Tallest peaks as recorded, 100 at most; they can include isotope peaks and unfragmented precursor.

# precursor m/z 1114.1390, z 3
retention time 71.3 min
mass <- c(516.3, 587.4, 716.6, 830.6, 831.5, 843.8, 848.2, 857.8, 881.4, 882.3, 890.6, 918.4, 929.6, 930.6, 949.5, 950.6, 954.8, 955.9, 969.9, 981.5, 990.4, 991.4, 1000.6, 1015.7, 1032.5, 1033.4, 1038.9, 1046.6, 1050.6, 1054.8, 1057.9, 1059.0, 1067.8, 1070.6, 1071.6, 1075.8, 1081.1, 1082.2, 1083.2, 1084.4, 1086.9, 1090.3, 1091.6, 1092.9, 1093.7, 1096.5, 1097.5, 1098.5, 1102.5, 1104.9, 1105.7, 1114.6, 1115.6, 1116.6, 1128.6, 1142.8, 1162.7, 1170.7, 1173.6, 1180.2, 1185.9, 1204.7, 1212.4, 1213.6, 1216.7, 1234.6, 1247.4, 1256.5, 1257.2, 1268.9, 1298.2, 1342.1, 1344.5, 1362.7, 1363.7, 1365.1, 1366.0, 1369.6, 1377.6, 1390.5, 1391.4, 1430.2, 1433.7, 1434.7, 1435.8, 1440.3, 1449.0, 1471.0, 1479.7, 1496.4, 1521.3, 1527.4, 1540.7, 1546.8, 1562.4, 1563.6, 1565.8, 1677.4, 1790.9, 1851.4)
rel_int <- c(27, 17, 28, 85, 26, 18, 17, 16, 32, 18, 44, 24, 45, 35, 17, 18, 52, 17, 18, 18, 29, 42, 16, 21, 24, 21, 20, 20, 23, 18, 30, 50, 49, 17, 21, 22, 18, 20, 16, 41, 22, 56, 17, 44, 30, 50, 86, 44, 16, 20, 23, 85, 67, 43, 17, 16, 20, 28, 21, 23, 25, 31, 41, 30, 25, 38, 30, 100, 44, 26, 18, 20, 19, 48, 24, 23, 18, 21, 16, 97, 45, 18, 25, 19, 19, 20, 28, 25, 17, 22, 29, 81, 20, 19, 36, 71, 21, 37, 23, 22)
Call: M(ox)DSIVGDAIDEAEAEDM(ox)GDESAQVDGAANINR, 0.99
Chemical formula: C131H210N38O60S2 | Calculated monoisotopic mass: 3339.3991 Da | Precursor mass error: -1.2 ppm | Cleavages seen: 14 of 31 | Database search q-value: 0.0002 | Protein match: Cell division protein FtsZ 1 (ftsZ1, Q48327) | Species: Haloferax volcanii | Measured neutral mass: 3339.395 Da
Peak labels: 516.3: y4; 587.4: y5; 830.6: y8; 831.5: y8 13C; 918.4: b9; 929.6: y9; 954.8: y18++; 1054.8: y20++ or b20-H2O++; 1057.9: y10; 1090.3: y21++; 1128.6: y11; 1142.8: b22++; 1162.7: b11; 1212.4: y23++; 1256.5: b24++; 1268.9: y24++; 1342.1: b26++; 1362.7: b13; 1363.7: b13 13C; 1377.6: b27++; 1390.5: y27++; 1433.7: b14; 1434.7: b14 13C; 1496.4: y29++

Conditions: Species: Haloferax volcanii. The study characterises the small RNA s479 of the halophilic archaeon Haloferax volcanii by comparing a s479 deletion strain with the wild type. Triplicate cultures of each strain were split into cytosolic and membrane fractions, and each fraction was analysed by label-free GeLC-MS/MS to find proteins under s479 control. Sample conditions: strain: H66; genotype: wild type; material: cells; extract: cytosolic fraction; medium: Hv-Ca medium with uracil; time: exponential phase (OD650 0.6-0.74). Proteolysis was carried out with trypsin. Fragmentation: CID; instrument: LTQ Orbitrap Velos. Fragment m/z values are accurate only to about 0.5.